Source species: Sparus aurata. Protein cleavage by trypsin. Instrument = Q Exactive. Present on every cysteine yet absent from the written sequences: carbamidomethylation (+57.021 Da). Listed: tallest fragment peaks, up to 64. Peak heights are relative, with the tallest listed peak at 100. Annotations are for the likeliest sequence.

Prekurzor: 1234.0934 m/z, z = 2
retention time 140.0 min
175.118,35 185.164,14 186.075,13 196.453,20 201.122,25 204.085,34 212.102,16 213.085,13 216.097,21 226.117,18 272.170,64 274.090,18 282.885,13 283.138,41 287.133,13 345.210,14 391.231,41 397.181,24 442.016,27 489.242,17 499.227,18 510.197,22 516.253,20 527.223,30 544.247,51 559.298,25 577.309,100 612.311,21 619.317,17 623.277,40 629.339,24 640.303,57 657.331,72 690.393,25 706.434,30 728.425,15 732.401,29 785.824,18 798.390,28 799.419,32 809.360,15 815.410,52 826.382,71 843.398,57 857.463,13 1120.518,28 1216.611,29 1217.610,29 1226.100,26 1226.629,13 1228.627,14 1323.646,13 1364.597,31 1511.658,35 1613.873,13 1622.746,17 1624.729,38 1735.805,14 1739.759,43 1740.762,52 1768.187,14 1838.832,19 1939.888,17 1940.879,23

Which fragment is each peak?
y(1): 175.118
y(2): 272.170
SQA internal: 287.133
y(5): 619.317
b(7): 728.425
y(6): 732.401
y(10): 1120.518
y(12): 1364.597
y(13): 1511.658
y(14): 1624.729
b(16): 1735.805
y(15): 1739.759
y(15) iso1: 1740.762
y(16): 1838.832
y(17): 1939.888
y(17) iso1: 1940.879

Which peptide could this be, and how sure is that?
* KLSQATVDLFEDEGSDLFAEPR - 90%

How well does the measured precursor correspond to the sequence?
Since the calculated m/z is 1234.1030, the error works out to -7.8 ppm.